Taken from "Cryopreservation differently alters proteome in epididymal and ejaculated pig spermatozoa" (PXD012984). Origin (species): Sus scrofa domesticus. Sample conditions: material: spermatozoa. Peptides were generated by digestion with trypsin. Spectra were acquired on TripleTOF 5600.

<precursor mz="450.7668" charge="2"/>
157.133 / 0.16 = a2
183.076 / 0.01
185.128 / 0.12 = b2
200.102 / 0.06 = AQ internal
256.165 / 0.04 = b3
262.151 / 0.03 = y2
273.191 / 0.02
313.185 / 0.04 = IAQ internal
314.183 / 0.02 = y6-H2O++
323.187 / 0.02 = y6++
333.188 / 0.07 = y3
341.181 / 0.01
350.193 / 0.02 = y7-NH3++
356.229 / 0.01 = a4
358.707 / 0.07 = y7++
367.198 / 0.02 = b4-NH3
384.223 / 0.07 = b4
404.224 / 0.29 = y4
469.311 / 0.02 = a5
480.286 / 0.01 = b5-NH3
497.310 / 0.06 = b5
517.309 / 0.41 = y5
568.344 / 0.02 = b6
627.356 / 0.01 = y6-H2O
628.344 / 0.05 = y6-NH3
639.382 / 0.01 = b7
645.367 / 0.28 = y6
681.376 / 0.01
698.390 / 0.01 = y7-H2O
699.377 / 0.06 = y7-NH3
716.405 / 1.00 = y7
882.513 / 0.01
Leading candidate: AIAQLAASR (prob. 0.99)
Mods: none
Calculated monoisotopic mass: 899.5189 Da
Mass error: +0.2 ppm
Share of listed intensity explained: 98%
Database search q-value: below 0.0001
Precursor neutral mass: 899.519 Da